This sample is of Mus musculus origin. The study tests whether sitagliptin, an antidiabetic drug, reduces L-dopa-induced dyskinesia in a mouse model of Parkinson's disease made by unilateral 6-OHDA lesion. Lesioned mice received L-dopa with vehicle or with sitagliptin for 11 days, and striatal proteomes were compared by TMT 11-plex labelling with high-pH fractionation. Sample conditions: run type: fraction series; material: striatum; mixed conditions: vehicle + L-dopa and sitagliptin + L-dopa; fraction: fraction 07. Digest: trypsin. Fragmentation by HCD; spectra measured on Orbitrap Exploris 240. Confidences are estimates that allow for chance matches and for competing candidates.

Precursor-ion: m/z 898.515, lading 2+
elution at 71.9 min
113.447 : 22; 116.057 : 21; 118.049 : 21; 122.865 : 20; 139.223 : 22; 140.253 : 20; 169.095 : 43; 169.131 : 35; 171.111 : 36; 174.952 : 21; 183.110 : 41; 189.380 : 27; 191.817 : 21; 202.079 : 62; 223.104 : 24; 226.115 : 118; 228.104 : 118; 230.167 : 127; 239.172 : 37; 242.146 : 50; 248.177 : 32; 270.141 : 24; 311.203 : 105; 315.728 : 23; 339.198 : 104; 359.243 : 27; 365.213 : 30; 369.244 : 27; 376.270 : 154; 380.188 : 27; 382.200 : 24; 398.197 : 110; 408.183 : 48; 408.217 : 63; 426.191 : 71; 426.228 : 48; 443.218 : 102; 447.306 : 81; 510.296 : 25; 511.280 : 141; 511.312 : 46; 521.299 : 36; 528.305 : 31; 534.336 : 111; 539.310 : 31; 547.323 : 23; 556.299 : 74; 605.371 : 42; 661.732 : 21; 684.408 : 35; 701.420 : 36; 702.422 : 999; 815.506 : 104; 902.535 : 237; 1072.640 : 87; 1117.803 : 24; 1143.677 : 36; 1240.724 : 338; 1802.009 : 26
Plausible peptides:
1. LGASNLPAGISLPASAK[+229.1629], probability 0.99
Mods: a TMT 6/10/11-plex tag on K17 | Intensity explained: 70% | Bonds covered: 13 of 16 | Protein match: Amino acid transporter heavy chain SLC3A2 (Slc3a2, P10852) | Protein's organism: Mus musculus | Precursor neutral mass: 1795.015 Da
Annotated peaks:
113.447 : 22 "?"; 116.057 : 21 "?"; 118.049 : 21 "?"; 122.865 : 20 "?"; 139.223 : 22 "?"; 140.253 : 20 "?"; 169.095 : 43 "int. PA"; 169.131 : 35 "?"; 171.111 : 36 "b2"; 174.952 : 21 "?"; 183.110 : 41 "?"; 189.380 : 27 "?"; 191.817 : 21 "?"; 202.079 : 62 "int. SN"; 223.104 : 24 "?"; 226.115 : 118 "int. PAG"; 228.104 : 118 "?"; 230.167 : 127 "whole tag"; 239.172 : 37 "?"; 242.146 : 50 "b3"; 248.177 : 32 "?"; 270.141 : 24 "?"; 311.203 : 105 "?"; 315.728 : 23 "?"; 339.198 : 104 "int. LPAG"; 359.243 : 27 "y1-17"; 365.213 : 30 "?"; 369.244 : 27 "?"; 376.270 : 154 "y1"; 380.188 : 27 "?"; 382.200 : 24 "?"; 398.197 : 110 "?"; 408.183 : 48 "?"; 408.217 : 63 "?"; 426.191 : 71 "b5-17"; 426.228 : 48 "int. PAGIS"; 443.218 : 102 "b5"; 447.306 : 81 "y2"; 510.296 : 25 "?"; 511.280 : 141 "?"; 511.312 : 46 "?"; 521.299 : 36 "?"; 528.305 : 31 "y9-17^2"; 534.336 : 111 "y3"; 539.310 : 31 "int. PAGISL"; 547.323 : 23 "?"; 556.299 : 74 "b6"; 605.371 : 42 "y4"; 661.732 : 21 "?"; 684.408 : 35 "y5-18"; 701.420 : 36 "?"; 702.422 : 999 "y5"; 815.506 : 104 "y6"; 902.535 : 237 "y7"; 1072.640 : 87 "y9"; 1117.803 : 24 "?"; 1143.677 : 36 "y10"; 1240.724 : 338 "y11"; 1802.009 : 26 "?"